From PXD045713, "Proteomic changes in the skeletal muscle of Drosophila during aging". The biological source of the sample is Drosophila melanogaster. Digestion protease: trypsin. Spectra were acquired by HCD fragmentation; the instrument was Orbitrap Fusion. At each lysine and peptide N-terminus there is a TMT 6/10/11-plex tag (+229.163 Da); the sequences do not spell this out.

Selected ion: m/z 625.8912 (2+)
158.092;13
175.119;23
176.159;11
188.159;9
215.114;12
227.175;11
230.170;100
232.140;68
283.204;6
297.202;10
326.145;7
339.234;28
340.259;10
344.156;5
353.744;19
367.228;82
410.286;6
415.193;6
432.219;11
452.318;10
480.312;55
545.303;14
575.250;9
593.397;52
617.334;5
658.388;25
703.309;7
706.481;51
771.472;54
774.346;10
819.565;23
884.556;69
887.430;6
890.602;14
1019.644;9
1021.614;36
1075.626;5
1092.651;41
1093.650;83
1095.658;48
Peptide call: HIILLAEGR
Conf.: confident
Other candidates: none
Error: -2.5 ppm
Backbone bonds with an ion: 8 of 8
Source protein: Adenosylhomocysteinase (Ahcy, Q27580)
Location: 335-343
Measured neutral mass: 1249.768 Da
Ion assignments: y1 175.12 | y2 232.14 | y4 432.22 | y5 545.30 | y6 658.39 | y7 771.47 | y8 884.56 | b1 367.23 | b2 480.31 | b3 593.40 | b4 706.48 | b4^2 353.74 | b5 819.57 | b5^2 410.29 | b6 890.60 | b7 1019.64 | y1-NH3 158.09 | y2-NH3 215.11 | y3-NH3 344.16 | y4-NH3 415.19 | a1 339.23 | a2 452.32 | II internal 227.18 | IIL internal 340.26 | intact tag 230.17